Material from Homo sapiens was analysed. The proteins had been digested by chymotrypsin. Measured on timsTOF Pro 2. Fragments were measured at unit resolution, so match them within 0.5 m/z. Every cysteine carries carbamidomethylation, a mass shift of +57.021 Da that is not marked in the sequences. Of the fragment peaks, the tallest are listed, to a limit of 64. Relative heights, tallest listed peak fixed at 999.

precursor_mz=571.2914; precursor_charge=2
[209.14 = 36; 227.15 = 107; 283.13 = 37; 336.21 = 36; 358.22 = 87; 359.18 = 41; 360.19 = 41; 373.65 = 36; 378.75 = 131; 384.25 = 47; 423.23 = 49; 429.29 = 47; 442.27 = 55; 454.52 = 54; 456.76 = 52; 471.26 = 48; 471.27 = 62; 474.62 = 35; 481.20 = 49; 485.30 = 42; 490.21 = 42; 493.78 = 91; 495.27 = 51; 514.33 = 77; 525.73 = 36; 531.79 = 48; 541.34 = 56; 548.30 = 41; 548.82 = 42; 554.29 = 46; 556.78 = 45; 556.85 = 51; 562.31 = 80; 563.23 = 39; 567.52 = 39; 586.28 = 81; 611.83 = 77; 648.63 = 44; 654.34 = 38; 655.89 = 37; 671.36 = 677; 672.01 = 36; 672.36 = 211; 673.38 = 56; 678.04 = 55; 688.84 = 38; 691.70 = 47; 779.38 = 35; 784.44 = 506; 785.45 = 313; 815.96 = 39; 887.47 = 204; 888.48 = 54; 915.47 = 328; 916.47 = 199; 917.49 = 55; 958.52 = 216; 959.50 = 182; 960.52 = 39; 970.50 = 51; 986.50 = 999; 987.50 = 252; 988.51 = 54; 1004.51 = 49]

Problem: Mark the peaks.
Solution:
227.15 y2 +AH
471.27 y4 +LM
586.28 y5 +D
784.44 y7 +VV
671.36 b6
915.47 b8 +LM
986.50 b9 +A
493.78 b9²⁺
209.14 y2-H2O
654.34 b6-NH3
429.29 a4
887.47 a8
958.52 a9
358.22 y3 or b3
562.31 p-H2O²⁺
785.45 y7 13C
916.47 b8 13C
987.50 b9 13C

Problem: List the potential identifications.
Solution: SNRVVDLMAH (0.98)